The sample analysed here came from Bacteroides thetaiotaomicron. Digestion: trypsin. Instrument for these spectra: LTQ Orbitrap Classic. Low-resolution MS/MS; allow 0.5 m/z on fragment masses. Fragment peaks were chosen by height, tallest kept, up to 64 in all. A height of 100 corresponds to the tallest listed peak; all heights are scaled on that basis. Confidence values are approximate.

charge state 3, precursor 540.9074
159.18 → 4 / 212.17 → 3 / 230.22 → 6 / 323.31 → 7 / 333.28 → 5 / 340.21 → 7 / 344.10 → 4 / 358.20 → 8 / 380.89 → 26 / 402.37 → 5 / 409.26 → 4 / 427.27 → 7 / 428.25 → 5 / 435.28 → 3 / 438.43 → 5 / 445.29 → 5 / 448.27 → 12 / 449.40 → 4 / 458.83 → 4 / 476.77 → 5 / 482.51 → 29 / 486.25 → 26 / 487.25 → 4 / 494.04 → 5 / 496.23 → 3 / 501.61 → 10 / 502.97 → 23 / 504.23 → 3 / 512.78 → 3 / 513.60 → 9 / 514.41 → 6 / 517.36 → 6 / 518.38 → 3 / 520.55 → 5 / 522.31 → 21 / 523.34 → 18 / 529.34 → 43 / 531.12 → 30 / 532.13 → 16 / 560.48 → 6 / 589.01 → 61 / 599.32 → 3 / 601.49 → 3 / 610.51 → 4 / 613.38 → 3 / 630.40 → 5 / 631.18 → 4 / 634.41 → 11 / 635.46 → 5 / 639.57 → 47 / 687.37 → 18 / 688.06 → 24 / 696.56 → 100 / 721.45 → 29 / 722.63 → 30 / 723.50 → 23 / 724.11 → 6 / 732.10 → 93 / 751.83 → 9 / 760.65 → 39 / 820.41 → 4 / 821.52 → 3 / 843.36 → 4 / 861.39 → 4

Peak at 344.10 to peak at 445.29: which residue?
The step is 101.19; threonine (T) has residue mass 101.05 and matches it.

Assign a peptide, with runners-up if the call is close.
TGANTGDEDDKDLNR
Certainty: firm
Alternative assignments: -

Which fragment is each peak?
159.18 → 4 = b2 / 212.17 → 3 = b3-H2O / 230.22 → 6 = b3 / 323.31 → 7 = unknown / 333.28 → 5 = unknown / 340.21 → 7 = unknown / 344.10 → 4 = b4 / 358.20 → 8 = unknown / 380.89 → 26 = y6++ / 402.37 → 5 = y3 / 409.26 → 4 = unknown / 427.27 → 7 = unknown / 428.25 → 5 = unknown / 435.28 → 3 = unknown / 438.43 → 5 = y7++ / 445.29 → 5 = b5 / 448.27 → 12 = unknown / 449.40 → 4 = unknown / 458.83 → 4 = unknown / 476.77 → 5 = unknown / 482.51 → 29 = unknown / 486.25 → 26 = unknown / 487.25 → 4 = unknown / 494.04 → 5 = unknown / 496.23 → 3 = unknown / 501.61 → 10 = unknown / 502.97 → 23 = y8++ / 504.23 → 3 = unknown / 512.78 → 3 = unknown / 513.60 → 9 = unknown / 514.41 → 6 = unknown / 517.36 → 6 = y4 / 518.38 → 3 = unknown / 520.55 → 5 = unknown / 522.31 → 21 = unknown / 523.34 → 18 = unknown / 529.34 → 43 = unknown / 531.12 → 30 = unknown / 532.13 → 16 = unknown / 560.48 → 6 = y9++ / 589.01 → 61 = y10++ / 599.32 → 3 = unknown / 601.49 → 3 = unknown / 610.51 → 4 = unknown / 613.38 → 3 = unknown / 630.40 → 5 = unknown / 631.18 → 4 = unknown / 634.41 → 11 = unknown / 635.46 → 5 = unknown / 639.57 → 47 = y11++ / 687.37 → 18 = y12-H2O++ / 688.06 → 24 = unknown / 696.56 → 100 = y12++ / 721.45 → 29 = unknown / 722.63 → 30 = unknown / 723.50 → 23 = unknown / 724.11 → 6 = unknown / 732.10 → 93 = y13++ / 751.83 → 9 = unknown / 760.65 → 39 = y14++ / 820.41 → 4 = unknown / 821.52 → 3 = unknown / 843.36 → 4 = unknown / 861.39 → 4 = b9

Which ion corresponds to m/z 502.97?
The peak at m/z 502.97 is assigned to y8++, which represents the last 8 residues (EDDKDLNR), charge 2+.

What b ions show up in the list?
b2, b3, b4, b5 and b9.